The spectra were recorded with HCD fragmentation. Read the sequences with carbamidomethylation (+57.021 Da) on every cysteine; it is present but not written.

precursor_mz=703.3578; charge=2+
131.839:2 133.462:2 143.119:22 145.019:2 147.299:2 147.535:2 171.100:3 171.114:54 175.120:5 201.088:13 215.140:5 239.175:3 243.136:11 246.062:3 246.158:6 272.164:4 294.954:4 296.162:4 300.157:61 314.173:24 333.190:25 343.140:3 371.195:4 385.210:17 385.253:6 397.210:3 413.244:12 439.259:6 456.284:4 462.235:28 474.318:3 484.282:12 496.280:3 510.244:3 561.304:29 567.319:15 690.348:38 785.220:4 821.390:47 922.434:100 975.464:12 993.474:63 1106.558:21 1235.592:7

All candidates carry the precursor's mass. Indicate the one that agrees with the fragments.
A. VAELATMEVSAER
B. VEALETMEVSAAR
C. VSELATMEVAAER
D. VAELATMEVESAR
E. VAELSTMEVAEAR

(D)
Matched b and y ions: 13 for A, 6 for B, 1 for C, 15 for D and 8 for E.

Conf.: secure
Fragment matches: 175.120 -> y1, 246.158 -> y2, 333.190 -> y3, 462.235 -> y4, 561.304 -> y5, 690.348 -> y6, 821.390 -> y7, 922.434 -> y8, 993.474 -> y9, 1106.558 -> y10, 1235.592 -> y11, 171.114 -> b2, 300.157 -> b3, 413.244 -> b4, 484.282 -> b5, 975.464 -> y9-18, 567.319 -> b6-18, 143.119 -> a2, 272.164 -> a3, 456.284 -> a5, 201.088 -> AE internal, 215.140 -> EL-28 internal, 243.136 -> EL internal, 296.162 -> AEL-18 internal, 314.173 -> AEL internal, 385.210 -> AELA internal